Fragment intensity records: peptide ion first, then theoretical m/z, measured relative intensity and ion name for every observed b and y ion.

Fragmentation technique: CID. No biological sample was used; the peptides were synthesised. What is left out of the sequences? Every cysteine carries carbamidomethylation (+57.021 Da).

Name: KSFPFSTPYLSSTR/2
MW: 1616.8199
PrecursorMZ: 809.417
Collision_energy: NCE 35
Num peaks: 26
276.167 1 y2
363.199 10 y3
450.231 6 y4
460.255 1 b4
563.315 5 y5
579.793 2 y10^2
607.324 3 b5
628.322 22 b11^2
671.838 2 b12^2
694.356 3 b6
701.854 38 y12^2
722.361 1 b13^2
726.378 3 y6
745.370 5 y13^2
795.404 12 b7
823.431 55 y7
924.479 17 y8
1011.511 27 y9
1055.520 2 b9
1158.579 15 y10
1168.604 3 b10
1255.632 100 y11
1342.668 2 b12
1402.700 10 y12
1443.715 1 b13
1489.732 21 y13

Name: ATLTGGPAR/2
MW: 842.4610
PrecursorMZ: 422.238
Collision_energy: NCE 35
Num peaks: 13
173.092 18 b2
175.119 8 y1
286.176 5 b3
336.195 62 y7^2
343.209 12 y3
387.224 62 b4
400.230 45 y4
444.245 15 b5
457.252 100 y5
501.267 5 b6
558.299 88 y6
669.357 5 b8
671.383 48 y7

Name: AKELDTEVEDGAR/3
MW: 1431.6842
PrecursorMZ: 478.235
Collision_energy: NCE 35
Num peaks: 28
175.119 7 y1
200.139 5 b2
209.606 2 y4^2
246.156 4 y2
274.127 11 y5^2
303.178 28 y3
323.661 45 y6^2
329.182 4 b3
388.183 6 y7^2
394.195 35 b7^2
418.204 68 y4
438.707 12 y8^2
442.266 13 b4
443.729 61 b8^2
496.220 8 y9^2
508.251 55 b9^2
547.247 100 y5
552.762 1 y10^2
557.293 13 b5
565.764 32 b10^2
594.275 3 b11^2
617.283 6 y11^2
629.794 3 b12^2
646.315 33 y6
658.341 6 b6
775.358 2 y7
787.383 41 b7
886.452 16 b8

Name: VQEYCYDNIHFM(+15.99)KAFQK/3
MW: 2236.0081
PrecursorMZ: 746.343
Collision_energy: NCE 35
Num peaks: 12
228.134 4 b2
357.177 4 b3
520.240 2 b4
640.334 4 y10^2
697.848 3 y11^2
735.311 15 b11^2
779.380 7 y12^2
859.395 17 y13^2
940.927 37 y14^2
1005.448 100 y15^2
1052.535 1 y8
1069.477 1 y16^2

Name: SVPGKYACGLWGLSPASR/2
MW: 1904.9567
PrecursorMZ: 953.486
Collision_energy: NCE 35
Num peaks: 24
341.182 4 b4
430.241 3 y4
517.273 7 y5
630.357 1 y6
632.340 1 b6
687.378 6 y7
783.398 3 y14^2
822.914 1 b16^2
860.435 100 y16^2
863.408 1 b8
866.430 4 b17^2
873.458 6 y8
909.970 4 y17^2
920.429 11 b9
986.542 3 y9
1033.514 7 b10
1043.563 4 y10
1203.594 8 y11
1219.593 2 b11
1274.631 7 y12
1389.698 2 b13
1437.694 6 y13
1476.730 2 b14
1565.789 3 y14

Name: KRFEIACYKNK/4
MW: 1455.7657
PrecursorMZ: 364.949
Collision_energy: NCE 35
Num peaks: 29
130.422 5 y3^3
147.113 6 y1
184.776 3 y4^3
249.150 4 b6^3
261.156 6 y2
276.661 6 y4^2
281.161 1 b4^2
299.493 4 y7^3
337.703 7 b5^2
342.508 2 y8^3
356.676 100 y5^2
373.221 9 b6^2
389.251 4 y3
391.530 10 y9^3
392.195 44 y6^2
399.546 3 b9^3
432.272 27 b3
437.561 53 b10^3
443.564 83 y10^3
448.737 44 y7^2
453.237 4 b7^2
513.258 3 y8^2
534.768 2 b8^2
552.314 5 y4
586.792 13 y9^2
598.816 4 b9^2
655.837 2 b10^2
712.345 2 y5
783.382 2 y6